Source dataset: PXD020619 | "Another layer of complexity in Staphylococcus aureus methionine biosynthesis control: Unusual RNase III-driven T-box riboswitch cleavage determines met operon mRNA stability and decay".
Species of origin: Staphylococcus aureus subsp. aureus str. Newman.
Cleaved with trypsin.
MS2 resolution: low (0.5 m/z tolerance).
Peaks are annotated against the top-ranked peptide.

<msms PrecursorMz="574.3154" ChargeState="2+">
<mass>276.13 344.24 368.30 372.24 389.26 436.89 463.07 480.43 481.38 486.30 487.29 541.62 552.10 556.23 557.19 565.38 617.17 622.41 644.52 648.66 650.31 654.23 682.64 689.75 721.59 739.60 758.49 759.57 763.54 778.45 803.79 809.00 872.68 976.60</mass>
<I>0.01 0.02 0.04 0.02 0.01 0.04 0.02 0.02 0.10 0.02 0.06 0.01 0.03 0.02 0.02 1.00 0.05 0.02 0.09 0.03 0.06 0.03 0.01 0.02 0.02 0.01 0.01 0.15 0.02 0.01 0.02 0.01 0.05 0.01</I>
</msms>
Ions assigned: 368.30 -> y3, 372.24 -> b3-NH3, 436.89 -> y7 2+, 481.38 -> y4, 487.29 -> b4-NH3, 565.38 -> precursor-H2O 2+, 644.52 -> y5, 650.31 -> b5-NH3, 759.57 -> y6, 763.54 -> b6-NH3, 872.68 -> y7
Proposed peptides:
1. QFIDYLNVK[+8.0142] (confidence 99%)
Calculated monoisotopic mass: 1146.6165 Da; Precursor mass error: -0.2 ppm; Protein match: Acid sugar phosphatase (nagD, Q99VE8); Protein positions: 27-35; Observed mass: 1146.616 Da; Order not fixed by the main ion series: Q1-F2, N7-K9